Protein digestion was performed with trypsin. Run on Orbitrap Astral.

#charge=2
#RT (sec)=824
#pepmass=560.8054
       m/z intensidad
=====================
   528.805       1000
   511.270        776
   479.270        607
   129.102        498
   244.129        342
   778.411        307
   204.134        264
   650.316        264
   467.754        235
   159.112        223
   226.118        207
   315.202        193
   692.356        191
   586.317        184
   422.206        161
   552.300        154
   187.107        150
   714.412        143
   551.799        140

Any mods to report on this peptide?
The answer is yes: oxidation on M9.

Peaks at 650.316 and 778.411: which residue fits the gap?
Taking the difference yields 128.095, in agreement with lysine (K), residue mass 128.095.

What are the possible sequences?
VSGVKDLAM(ox)GK (confident)

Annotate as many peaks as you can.
204.134 y2 | 422.206 y4 | 650.316 y6 | 778.411 y7 | 467.754 y9++ | 511.270 y10++ | 187.107 b2 | 244.129 b3 | 586.317 b6 | 129.102 y1-H2O | 714.412 y7-CH4SO | 479.270 y10-CH4SO++ | 226.118 b3-H2O | 159.112 a2 | 528.805 precursor-CH4SO++ | 551.799 precursor-H2O++ | 552.300 precursor-H2O++ iso1

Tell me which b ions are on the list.
b2, b3 and b6.

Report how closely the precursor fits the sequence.
The m/z calculates to 560.8052, so the error is +0.4 ppm.

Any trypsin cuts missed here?
1; cleavage was missed after K5.

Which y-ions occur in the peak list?
y2, y4, y6, y7, y9 and y10.